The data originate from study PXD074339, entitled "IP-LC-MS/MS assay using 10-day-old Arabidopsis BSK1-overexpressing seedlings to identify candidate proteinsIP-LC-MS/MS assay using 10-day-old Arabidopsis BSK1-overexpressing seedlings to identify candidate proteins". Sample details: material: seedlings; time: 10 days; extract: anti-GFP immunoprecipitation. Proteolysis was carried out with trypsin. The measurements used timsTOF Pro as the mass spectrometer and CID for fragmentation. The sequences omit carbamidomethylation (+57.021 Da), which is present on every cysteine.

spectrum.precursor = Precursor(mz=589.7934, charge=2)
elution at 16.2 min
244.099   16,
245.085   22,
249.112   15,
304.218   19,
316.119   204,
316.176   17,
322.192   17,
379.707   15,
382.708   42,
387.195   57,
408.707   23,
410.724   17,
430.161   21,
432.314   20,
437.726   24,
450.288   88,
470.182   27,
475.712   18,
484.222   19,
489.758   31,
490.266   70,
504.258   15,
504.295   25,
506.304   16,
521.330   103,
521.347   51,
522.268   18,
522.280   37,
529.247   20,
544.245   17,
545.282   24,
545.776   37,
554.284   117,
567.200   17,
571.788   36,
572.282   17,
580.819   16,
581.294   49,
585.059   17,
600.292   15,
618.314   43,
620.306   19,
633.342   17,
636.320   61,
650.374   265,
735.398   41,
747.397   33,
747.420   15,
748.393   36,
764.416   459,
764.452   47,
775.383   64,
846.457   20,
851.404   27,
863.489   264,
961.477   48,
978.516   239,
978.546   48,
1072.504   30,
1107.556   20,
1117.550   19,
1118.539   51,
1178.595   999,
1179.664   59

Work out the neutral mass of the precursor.
The value is 1177.572 Da, the product of (m/z − 1.00728) and 2.

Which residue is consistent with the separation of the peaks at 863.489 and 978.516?
The gap amounts to 115.027; the matching residue is aspartate (D) at residue mass 115.027.

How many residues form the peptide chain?
It has 10 residues.

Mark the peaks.
450.288 y3+, 521.330 y4+, 650.374 y5+, 764.416 y6+, 382.708 y6++, 863.489 y7+, 978.516 y8+, 489.758 y8++, 1107.556 y9+, 554.284 y9++, 316.119 b3+, 504.295 y4-NH3+, 633.342 y5-NH3+, 747.397 y6-NH3+, 846.457 y7-NH3+, 961.477 y8-NH3+, 545.282 y9-H2O++, 545.776 y9-NH3++, 581.294 p-NH3++, 1178.595 p+

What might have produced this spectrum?
1. AEDVNEAFRK 99%

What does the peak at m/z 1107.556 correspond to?
At m/z 1107.556 the ion is y9+, which denotes the last 9 residues (EDVNEAFRK), charge 1+.

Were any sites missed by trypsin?
n = 1; after R9.

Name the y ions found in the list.
y3, y4, y5, y6, y7, y8 and y9.

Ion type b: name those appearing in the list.
b3.